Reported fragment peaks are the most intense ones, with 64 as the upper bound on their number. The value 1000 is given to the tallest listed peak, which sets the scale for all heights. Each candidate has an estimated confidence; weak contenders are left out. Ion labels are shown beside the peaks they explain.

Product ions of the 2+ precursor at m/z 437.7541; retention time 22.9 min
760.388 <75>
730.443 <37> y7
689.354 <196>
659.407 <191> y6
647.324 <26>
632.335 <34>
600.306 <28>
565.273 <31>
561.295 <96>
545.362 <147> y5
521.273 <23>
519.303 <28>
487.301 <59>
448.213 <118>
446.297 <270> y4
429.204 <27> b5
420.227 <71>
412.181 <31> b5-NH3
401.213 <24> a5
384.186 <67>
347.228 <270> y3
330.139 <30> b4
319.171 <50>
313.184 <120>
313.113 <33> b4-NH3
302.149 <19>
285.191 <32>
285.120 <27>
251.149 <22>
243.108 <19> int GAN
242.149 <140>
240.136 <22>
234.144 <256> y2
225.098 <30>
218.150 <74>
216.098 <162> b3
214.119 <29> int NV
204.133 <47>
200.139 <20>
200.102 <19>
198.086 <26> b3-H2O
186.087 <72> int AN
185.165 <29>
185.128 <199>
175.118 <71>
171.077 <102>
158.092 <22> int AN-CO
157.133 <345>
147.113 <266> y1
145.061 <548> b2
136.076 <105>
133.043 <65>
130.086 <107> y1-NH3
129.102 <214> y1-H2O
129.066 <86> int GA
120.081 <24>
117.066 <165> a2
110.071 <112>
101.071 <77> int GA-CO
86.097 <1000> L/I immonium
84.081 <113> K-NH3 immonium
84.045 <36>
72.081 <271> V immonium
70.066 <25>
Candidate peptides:
1. SGANVVLSK: 99%
Modifications: none; Elemental formula: C37H67N11O13; Calculated mass: 873.4920 Da; Share of listed intensity explained: 63%; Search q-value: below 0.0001; Precursor neutral mass: 873.494 Da; Stretches of unproven order: S1-G2
Probable co-eluting peptide: LAGALESGR, charge 2, m/z 437.24; its peaks: y1 175.118, b2 185.128, b3 242.149, b4 313.184, y3 319.171, y4 448.213, y5 561.295, y6 632.335, y7 689.354, y8 760.388

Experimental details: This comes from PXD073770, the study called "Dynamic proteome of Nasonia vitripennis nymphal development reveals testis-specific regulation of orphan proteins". The sample originates from Nasonia vitripennis. The digesting enzyme was trypsin. Spectra from Q Exactive HF.